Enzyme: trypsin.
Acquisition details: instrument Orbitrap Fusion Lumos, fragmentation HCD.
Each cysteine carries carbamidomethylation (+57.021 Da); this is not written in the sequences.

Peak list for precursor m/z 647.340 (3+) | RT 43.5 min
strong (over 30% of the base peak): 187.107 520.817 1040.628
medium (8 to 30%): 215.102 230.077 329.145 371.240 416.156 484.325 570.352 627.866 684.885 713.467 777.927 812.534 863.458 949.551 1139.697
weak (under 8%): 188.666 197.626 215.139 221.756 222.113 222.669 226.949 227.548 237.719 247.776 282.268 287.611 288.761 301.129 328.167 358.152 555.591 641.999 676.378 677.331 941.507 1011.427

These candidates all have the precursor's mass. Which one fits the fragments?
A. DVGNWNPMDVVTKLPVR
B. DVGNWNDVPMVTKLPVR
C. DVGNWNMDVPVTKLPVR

Option B, DVGNWNDVPMVTKLPVR. Matched b and y fragment ions: 9 for A, 13 for B and 9 for C.

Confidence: secure, 99%
Ions assigned: [(187.107, "a2"), (215.102, "b2"), (230.077, "int(ND)"), (301.129, "int(NW)"), (328.167, "int(VPM)"), (329.145, "int(NDV)"), (358.152, "int(GNW)"), (371.240, "y3"), (416.156, "int(WND)"), (484.325, "y4"), (520.817, "y9²⁺"), (570.352, "y10²⁺"), (627.866, "y11²⁺"), (676.378, "y12-NH3²⁺"), (684.885, "y12²⁺"), (713.467, "y6"), (777.927, "y13²⁺"), (812.534, "y7"), (863.458, "y15²⁺"), (1040.628, "y9"), (1139.697, "y10")]